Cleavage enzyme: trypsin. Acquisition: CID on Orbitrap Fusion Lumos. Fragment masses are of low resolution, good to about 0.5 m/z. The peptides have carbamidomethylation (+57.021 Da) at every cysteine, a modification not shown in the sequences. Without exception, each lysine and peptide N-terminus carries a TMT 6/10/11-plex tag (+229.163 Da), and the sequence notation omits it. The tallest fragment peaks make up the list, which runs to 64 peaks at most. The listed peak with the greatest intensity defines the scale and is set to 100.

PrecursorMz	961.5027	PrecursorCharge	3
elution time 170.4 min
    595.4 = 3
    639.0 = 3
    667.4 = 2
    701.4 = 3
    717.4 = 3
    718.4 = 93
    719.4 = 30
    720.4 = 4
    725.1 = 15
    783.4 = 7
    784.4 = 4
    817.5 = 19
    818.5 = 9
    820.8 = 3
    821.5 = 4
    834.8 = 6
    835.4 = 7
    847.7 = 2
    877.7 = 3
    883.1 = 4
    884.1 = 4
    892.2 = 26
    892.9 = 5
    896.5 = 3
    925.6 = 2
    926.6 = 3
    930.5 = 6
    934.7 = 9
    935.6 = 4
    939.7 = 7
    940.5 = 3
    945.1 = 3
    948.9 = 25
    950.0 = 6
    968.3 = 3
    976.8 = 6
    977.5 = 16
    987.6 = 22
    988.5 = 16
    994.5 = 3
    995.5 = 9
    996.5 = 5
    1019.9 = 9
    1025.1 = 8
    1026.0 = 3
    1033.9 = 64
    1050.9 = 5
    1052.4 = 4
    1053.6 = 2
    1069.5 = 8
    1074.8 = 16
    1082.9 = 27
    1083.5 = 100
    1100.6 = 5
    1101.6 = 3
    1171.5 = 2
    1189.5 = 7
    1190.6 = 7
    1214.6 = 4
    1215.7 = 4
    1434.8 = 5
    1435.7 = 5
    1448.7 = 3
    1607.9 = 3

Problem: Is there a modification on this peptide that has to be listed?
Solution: None to report.

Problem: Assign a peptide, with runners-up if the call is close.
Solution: FQYDIVGHSGDGYNIGLVPMNK, near certain

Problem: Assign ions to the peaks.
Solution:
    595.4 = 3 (b8²⁺)
    639.0 = 3 (unassigned)
    667.4 = 2 (b10²⁺)
    701.4 = 3 (unassigned)
    717.4 = 3 (unassigned)
    718.4 = 93 (y4)
    719.4 = 30 (y4+i)
    720.4 = 4 (unassigned)
    725.1 = 15 (b11²⁺)
    783.4 = 7 (b4)
    784.4 = 4 (b4+i)
    817.5 = 19 (y5)
    818.5 = 9 (y5+i)
    820.8 = 3 (unassigned)
    821.5 = 4 (unassigned)
    834.8 = 6 (b13²⁺)
    835.4 = 7 (unassigned)
    847.7 = 2 (unassigned)
    877.7 = 3 (unassigned)
    883.1 = 4 (unassigned)
    884.1 = 4 (unassigned)
    892.2 = 26 (b14²⁺)
    892.9 = 5 (unassigned)
    896.5 = 3 (b5)
    925.6 = 2 (unassigned)
    926.6 = 3 (unassigned)
    930.5 = 6 (y6)
    934.7 = 9 (unassigned)
    935.6 = 4 (unassigned)
    939.7 = 7 (unassigned)
    940.5 = 3 (unassigned)
    945.1 = 3 (unassigned)
    948.9 = 25 (b15²⁺)
    950.0 = 6 (unassigned)
    968.3 = 3 (unassigned)
    976.8 = 6 (unassigned)
    977.5 = 16 (unassigned)
    987.6 = 22 (y7)
    988.5 = 16 (y7+i)
    994.5 = 3 (unassigned)
    995.5 = 9 (b6)
    996.5 = 5 (b6+i)
    1019.9 = 9 (unassigned)
    1025.1 = 8 (unassigned)
    1026.0 = 3 (unassigned)
    1033.9 = 64 (b17²⁺)
    1050.9 = 5 (unassigned)
    1052.4 = 4 (unassigned)
    1053.6 = 2 (unassigned)
    1069.5 = 8 (unassigned)
    1074.8 = 16 (unassigned)
    1082.9 = 27 (unassigned)
    1083.5 = 100 (b18²⁺)
    1100.6 = 5 (y8)
    1101.6 = 3 (y8+i)
    1171.5 = 2 (unassigned)
    1189.5 = 7 (unassigned)
    1190.6 = 7 (unassigned)
    1214.6 = 4 (y9)
    1215.7 = 4 (unassigned)
    1434.8 = 5 (y11)
    1435.7 = 5 (y11+i)
    1448.7 = 3 (b11)
    1607.9 = 3 (unassigned)

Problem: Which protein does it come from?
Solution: von Willebrand factor A domain-containing protein 8 (VWA8, A3KMH1), residues 1756 to 1777.